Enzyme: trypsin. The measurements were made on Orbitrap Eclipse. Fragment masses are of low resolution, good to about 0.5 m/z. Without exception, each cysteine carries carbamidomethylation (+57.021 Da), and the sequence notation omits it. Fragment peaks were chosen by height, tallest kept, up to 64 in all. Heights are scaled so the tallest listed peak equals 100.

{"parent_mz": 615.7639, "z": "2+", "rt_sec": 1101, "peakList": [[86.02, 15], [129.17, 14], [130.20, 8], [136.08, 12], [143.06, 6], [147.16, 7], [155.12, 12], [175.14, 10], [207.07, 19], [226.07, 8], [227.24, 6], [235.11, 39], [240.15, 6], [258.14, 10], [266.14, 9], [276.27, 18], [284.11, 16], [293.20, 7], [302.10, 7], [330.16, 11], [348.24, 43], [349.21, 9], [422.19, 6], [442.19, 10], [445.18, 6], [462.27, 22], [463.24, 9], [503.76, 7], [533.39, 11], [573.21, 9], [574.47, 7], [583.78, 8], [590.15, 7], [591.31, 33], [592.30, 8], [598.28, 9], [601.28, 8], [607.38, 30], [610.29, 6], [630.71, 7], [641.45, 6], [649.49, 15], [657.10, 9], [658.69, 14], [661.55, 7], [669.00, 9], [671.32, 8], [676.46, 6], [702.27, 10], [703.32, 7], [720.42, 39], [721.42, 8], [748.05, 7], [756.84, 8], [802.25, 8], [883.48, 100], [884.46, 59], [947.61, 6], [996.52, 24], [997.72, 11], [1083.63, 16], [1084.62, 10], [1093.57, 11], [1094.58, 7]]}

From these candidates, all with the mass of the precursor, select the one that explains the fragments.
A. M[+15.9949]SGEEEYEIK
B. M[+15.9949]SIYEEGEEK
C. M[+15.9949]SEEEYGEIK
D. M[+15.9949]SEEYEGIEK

It is B, M[+15.9949]SIYEEGEEK. b and y ions matched to peaks: 5 for A, 11 for B, 5 for C and 6 for D.

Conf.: 99%
Ions assigned: 147.16 is y1 | 276.27 is y2 | 462.27 is y4 | 591.31 is y5 | 720.42 is y6 | 883.48 is y7 | 442.19 is y7^2 | 996.52 is y8 | 1083.63 is y9 | 235.11 is b2 | 348.24 is b3 | 129.17 is y1-H2O | 258.14 is y2-H2O | 445.18 is y4-NH3 | 330.16 is b3-H2O | 207.07 is a2 | 136.08 is imm. Y | 463.24 is y4 isotope | 592.30 is y5 isotope | 721.42 is y6 isotope | 884.46 is y7 isotope | 997.72 is y8 isotope | 1084.62 is y9 isotope